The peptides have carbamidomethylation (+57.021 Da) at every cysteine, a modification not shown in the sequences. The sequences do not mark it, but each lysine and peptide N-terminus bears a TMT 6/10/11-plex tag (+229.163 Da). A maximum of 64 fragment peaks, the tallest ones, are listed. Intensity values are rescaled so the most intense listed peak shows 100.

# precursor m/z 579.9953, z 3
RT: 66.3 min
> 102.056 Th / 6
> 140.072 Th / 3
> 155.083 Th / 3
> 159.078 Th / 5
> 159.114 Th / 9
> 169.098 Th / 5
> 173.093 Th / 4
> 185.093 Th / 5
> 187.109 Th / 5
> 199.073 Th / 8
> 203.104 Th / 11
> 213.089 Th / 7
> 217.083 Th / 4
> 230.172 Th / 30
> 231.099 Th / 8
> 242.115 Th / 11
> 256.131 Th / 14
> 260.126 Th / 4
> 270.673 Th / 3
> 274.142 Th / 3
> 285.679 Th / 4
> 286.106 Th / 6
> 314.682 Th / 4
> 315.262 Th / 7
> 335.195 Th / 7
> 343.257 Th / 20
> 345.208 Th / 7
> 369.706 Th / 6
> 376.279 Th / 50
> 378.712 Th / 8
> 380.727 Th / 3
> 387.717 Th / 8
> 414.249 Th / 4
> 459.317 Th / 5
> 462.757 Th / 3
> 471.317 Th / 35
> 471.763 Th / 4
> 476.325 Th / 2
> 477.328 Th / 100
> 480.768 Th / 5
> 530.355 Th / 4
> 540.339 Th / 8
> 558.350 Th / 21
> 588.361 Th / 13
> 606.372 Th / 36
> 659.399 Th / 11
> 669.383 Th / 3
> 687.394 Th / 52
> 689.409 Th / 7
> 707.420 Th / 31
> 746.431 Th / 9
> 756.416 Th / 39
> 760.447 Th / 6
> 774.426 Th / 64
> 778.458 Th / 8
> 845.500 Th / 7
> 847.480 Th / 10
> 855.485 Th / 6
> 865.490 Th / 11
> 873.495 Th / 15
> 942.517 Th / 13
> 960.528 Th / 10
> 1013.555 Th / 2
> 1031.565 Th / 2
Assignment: IQSESVSATETK
Posterior probability: 0.99
Also possible: none found
Elemental formula: C68[13C]8H130N16[15N]2O27; Monoisotopic mass: 1736.9562 Da; Error: +4.5 ppm; Intensity explained: 91%; Bond coverage: 11 of 11; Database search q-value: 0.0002; Order not fixed by the main ion series: none
Peak labels:
376.279,y1
477.328,y2
606.372,y3
707.420,y4
778.458,y5
865.490,y6
343.257,b1
471.317,b2
558.350,b3
687.394,b4
774.426,b5
873.495,b6
960.528,b7
1031.565,b8
459.317,y2-H2O
588.361,y3-H2O
689.409,y4-H2O
345.208,y4-H2O^2+
760.447,y5-H2O
380.727,y5-H2O^2+
847.480,y6-H2O
540.339,b3-H2O
669.383,b4-H2O
756.416,b5-H2O
855.485,b6-H2O
942.517,b7-H2O
1013.555,b8-H2O
315.262,a1
530.355,a3
659.399,a4
746.431,a5
845.500,a6
155.083,internal-AT-H2O
159.078,internal-SA
159.114,internal-SV-CO
169.098,internal-SV-H2O
173.093,internal-AT
187.109,internal-SV
199.073,internal-SE-H2O
203.104,internal-TE-CO
213.089,internal-TE-H2O
217.083,internal-SE
231.099,internal-TE
242.115,internal-SAT-H2O
256.131,internal-SVS-H2O
260.126,internal-SAT
274.142,internal-SVS
102.056,Imm-E
230.172,whole tag

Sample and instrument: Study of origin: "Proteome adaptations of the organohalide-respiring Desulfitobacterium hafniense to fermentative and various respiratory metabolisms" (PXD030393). Material from Desulfitobacterium hafniense DCB-2 was analysed. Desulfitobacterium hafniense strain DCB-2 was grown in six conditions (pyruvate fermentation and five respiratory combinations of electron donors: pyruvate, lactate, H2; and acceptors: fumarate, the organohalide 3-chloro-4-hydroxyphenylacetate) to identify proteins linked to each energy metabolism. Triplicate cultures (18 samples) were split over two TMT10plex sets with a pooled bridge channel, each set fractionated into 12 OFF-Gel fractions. Sample details: strain: DCB-2; material: cells; extract: OFF-Gel peptide fraction; fraction: 02. The proteins had been digested by trypsin. MS2 spectra: HCD, acquired on Orbitrap Fusion Lumos.